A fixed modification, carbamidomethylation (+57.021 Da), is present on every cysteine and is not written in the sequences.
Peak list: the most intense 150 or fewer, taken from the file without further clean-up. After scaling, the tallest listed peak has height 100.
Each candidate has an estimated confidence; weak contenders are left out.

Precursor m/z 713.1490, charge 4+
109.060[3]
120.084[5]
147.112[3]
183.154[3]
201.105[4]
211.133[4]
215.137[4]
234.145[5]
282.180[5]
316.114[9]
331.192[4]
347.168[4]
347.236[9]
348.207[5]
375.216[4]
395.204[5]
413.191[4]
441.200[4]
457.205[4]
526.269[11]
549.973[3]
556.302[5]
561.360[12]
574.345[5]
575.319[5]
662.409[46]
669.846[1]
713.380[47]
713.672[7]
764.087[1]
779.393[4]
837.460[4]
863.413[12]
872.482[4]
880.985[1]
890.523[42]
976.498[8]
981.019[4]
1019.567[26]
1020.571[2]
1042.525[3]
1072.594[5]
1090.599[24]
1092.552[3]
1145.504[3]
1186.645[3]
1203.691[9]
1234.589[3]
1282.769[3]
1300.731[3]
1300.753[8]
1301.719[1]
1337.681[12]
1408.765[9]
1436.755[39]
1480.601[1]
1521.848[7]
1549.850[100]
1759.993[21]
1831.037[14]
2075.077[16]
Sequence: FAQKVPTAHLEDVLPLAEDITTILSK
Chance of being right: 99%
Formula: C130H213N31O40
Precursor error: +2.9 ppm
Explained intensity: 70%
Backbone bonds with an ion: 14 of 25
Observed mass: 2848.567 Da
Stretches of unproven order: F1-Q3, K4-V5, P6-D12, T22-L24
Fragment matches: 120.084 imm(F); 147.112 y_1; 201.105 b_2-18; 215.137 int IT; 234.145 y_2; 282.180 int PLA; 316.114 int AED; 347.168 b_3; 561.360 y_5; 574.345 b_5; 662.409 y_6; 890.523 y_8; 1019.567 y_9; 1020.571 y_9 iso1; 1072.594 y_10-18; 1090.599 y_10; 1186.645 y_11-17; 1203.691 y_11; 1300.731 y_12; 1337.681 b_12; 1408.765 a_13; 1436.755 b_13; 1521.848 a_14; 1549.850 b_14; 1759.993 b_16; 1831.037 b_17; 2075.077 b_19

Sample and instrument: The proteins underwent trypsin digestion. Acquisition instrument: TripleTOF 5600.